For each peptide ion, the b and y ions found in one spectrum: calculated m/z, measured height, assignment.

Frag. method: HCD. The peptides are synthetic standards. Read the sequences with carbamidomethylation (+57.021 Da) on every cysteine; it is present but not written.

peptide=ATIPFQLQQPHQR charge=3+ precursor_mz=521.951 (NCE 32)
173.092: 15% <b2>
175.119: 12% <y1>
269.148: 6% <y4^2+>
303.178: 14% <y2>
397.207: 3% <y6^2+>
440.236: 7% <y3>
453.749: 10% <y7^2+>
517.778: 22% <y8^2+>
537.289: 99% <y4>
591.312: 33% <y9^2+>
631.338: 16% <b11^2+>
639.839: 100% <y10^2+>
665.348: 38% <y5>
696.381: 9% <y11^2+>
793.406: 44% <y6>
906.490: 43% <y7>
1034.549: 27% <y8>
1181.617: 9% <y9>

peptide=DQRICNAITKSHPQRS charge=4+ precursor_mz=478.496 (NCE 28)
106.050: 3% <y1>
200.601: 2% <b3^2+>
244.093: 4% <b2>
244.135: 35% <y4^2+>
312.664: 2% <y5^2+>
314.170: 3% <y8^3+>
337.158: 5% <b5^2+>
351.865: 5% <y9^3+>
356.180: 4% <y6^2+>
375.544: 7% <y10^3+>
390.210: 3% <y3>
394.179: 15% <b6^2+>
400.194: 9% <b3>
413.558: 2% <y11^3+>
420.228: 11% <y7^2+>
429.698: 23% <b7^2+>
466.902: 6% <y12^3+>
470.752: 100% <y8^2+>
486.240: 2% <b8^2+>
487.262: 29% <y4>
504.596: 2% <y13^3+>
513.278: 11% <b4>
527.294: 71% <y9^2+>
556.630: 24% <y14^3+>
562.812: 26% <y10^2+>
599.316: 3% <y15^3+>
602.644: 2% <b15^3+>
619.834: 24% <y11^2+>
624.321: 8% <y5>
673.309: 8% <b5>
699.849: 7% <y12^2+>
711.353: 11% <y6>
712.857: 7% <b12^2+>
787.352: 10% <b6>
839.448: 1% <y7>
858.389: 15% <b7>
940.496: 1% <y8>

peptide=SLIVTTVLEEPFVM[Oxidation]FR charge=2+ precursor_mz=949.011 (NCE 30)
175.119: 6% <y1>
201.123: 45% <b2>
314.207: 80% <b3>
322.187: 10% <y2>
413.276: 27% <b4>
469.223: 13% <y3>
514.324: 16% <b5>
568.291: 4% <y4>
615.371: 8% <b6>
714.440: 6% <b7>
812.412: 83% <y6>
827.524: 1% <b8>
941.455: 42% <y7>
956.566: 3% <b9>
1070.498: 66% <y8>
1183.582: 100% <y9>
1282.650: 27% <y10>
1383.698: 19% <y11>
1484.745: 24% <y12>
1583.814: 7% <y13>

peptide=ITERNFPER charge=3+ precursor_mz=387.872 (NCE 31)
175.119: 32% <y1>
215.139: 2% <b2>
304.162: 2% <y2>
401.214: 19% <y3>
409.717: 10% <y6^2+>
474.238: 21% <y7^2+>
500.283: 1% <b4>
524.762: 100% <y8^2+>
548.283: 4% <y4>
614.326: 3% <b5>
662.326: 7% <y5>

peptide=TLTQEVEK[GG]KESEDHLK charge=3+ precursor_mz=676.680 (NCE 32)
147.113: 34% <y1>
215.139: 45% <b2>
260.197: 10% <y2>
397.256: 9% <y3>
493.251: 7% <y8^2+>
522.272: 14% <b8^2+>
614.320: 18% <y9^2+>
641.325: 8% <y5>
678.841: 13% <y10^2+>
728.357: 48% <y6>
792.897: 37% <y12^2+>
856.926: 16% <y13^2+>
857.400: 38% <y7>
907.450: 100% <y14^2+>
985.495: 33% <y8>
1043.537: 26% <b8>
1227.633: 10% <y9>
1356.675: 9% <y10>

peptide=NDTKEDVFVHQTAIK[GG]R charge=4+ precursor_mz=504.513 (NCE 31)
175.119: 16% <y1>
230.077: 17% <b2>
265.674: 5% <y3^2+>
301.193: 3% <y4^2+>
331.125: 3% <b3>
352.148: 4% <b6^2+>
405.232: 5% <y9^3+>
415.746: 3% <y6^2+>
417.257: 48% <y2>
438.254: 6% <y10^3+>
484.275: 78% <y7^2+>
530.341: 40% <y3>
533.809: 40% <y8^2+>
562.309: 14% <y13^3+>
595.992: 36% <y14^3+>
601.378: 27% <y4>
607.344: 100% <y9^2+>
614.311: 4% <b15^3+>
634.334: 52% <y15^3+>
656.878: 18% <y10^2+>
702.426: 38% <y5>
703.289: 23% <b6>
707.833: 7% <b12^2+>
714.391: 26% <y11^2+>
743.352: 5% <b13^2+>
778.913: 46% <y12^2+>
802.358: 7% <b7>
830.484: 40% <y6>
842.960: 5% <y13^2+>
967.543: 14% <y7>

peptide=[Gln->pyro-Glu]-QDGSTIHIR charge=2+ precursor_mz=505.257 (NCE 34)
175.119: 36% <y1>
227.066: 15% <b2>
269.677: 8% <y4^2+>
284.088: 4% <b3>
288.203: 41% <y2>
320.200: 11% <y5^2+>
363.716: 7% <y6^2+>
371.120: 7% <b4>
392.227: 11% <y7^2+>
425.262: 100% <y3>
449.741: 2% <y8^2+>
472.167: 4% <b5>
538.346: 29% <y4>
639.394: 16% <y5>
722.310: 5% <b7>
726.426: 3% <y6>
783.447: 2% <y7>